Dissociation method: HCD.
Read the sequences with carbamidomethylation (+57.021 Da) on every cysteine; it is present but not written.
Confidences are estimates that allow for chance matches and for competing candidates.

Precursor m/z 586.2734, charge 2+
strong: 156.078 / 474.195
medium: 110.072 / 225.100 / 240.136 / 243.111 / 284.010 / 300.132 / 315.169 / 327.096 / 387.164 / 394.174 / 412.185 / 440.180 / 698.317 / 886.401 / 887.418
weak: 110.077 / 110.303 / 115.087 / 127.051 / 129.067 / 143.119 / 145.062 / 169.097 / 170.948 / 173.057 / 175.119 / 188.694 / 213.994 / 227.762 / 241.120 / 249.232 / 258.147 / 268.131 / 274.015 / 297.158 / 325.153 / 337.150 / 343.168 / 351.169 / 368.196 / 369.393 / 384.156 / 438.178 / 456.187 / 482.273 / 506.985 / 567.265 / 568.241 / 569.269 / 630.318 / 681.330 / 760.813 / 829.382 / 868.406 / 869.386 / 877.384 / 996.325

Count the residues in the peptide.
It has 12 residues.

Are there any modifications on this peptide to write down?
Yes, the peptide bears deamidation on N1.

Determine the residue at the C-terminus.
Histidine, written H.

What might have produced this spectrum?
N[+0.9840]GLGNQLSSGSH
Confidence: 99%

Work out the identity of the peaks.
immonium H = 110.072 | a2 = 145.062 | y1 = 156.078 | b2 = 173.057 | y2-H2O = 225.100 | y2 = 243.111 | a3 = 258.147 | b3-H2O = 268.131 | y3 = 300.132 | a4 = 315.169 | b4-H2O = 325.153 | b4 = 343.168 | y4 = 387.164 | b5-NH3 = 440.180 | y5-H2O = 456.187 | y5 = 474.195 | b6-H2O = 567.265 | b6-NH3 = 568.241 | y6-H2O = 569.269 | b7-NH3 = 681.330 | y7-NH3 = 698.317 | y8 = 829.382 | y9-H2O = 868.406 | y9-NH3 = 869.386 | y9 = 886.401

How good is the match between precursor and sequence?
The mass error is +4.9 ppm, as the calculated m/z is 586.2705.

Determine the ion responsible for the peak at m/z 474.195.
m/z 474.195 is identified as y5, representing the last 5 residues (SSGSH), charge 1+.

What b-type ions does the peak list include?
b2 and b4.